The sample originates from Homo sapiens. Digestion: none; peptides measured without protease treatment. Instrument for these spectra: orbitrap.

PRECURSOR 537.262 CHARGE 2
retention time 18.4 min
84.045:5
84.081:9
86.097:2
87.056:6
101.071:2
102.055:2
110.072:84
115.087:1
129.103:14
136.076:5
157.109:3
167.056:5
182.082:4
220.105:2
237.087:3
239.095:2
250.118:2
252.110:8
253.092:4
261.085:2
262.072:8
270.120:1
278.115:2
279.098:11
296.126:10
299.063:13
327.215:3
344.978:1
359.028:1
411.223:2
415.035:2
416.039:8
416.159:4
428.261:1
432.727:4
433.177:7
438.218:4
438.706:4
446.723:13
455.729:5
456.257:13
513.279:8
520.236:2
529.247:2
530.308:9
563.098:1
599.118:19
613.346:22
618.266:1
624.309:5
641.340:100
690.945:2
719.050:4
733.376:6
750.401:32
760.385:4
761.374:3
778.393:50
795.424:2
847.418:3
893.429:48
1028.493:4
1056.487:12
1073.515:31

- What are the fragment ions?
  immonium E-H2O = 84.045 | immonium N = 87.056 | immonium Q = 101.071 | immonium E = 102.055 | immonium H = 110.072 | immonium Y = 136.076 | y_1 = 182.082 | int(HN) = 252.110 | y_2-H2O = 278.115 | y_2-NH3 = 279.098 | y_2 = 296.126 | b_3 = 327.215 | y_3-NH3 = 416.159 | a_4 = 428.261 | y_3 = 433.177 | b_8-NH3²⁺ = 438.218 | b_8²⁺ = 446.723 | b_4 = 456.257 | b_5 = 513.279 | a_6 = 613.346 | y_5 = 618.266 | b_6-NH3 = 624.309 | b_6 = 641.340 | a_7 = 750.401 | b_7-H2O = 760.385 | b_7-NH3 = 761.374 | b_7 = 778.393 | precursor = 1073.515

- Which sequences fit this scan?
  RAVEGQHNY
Estimated confidence: high
Competing matches: n/a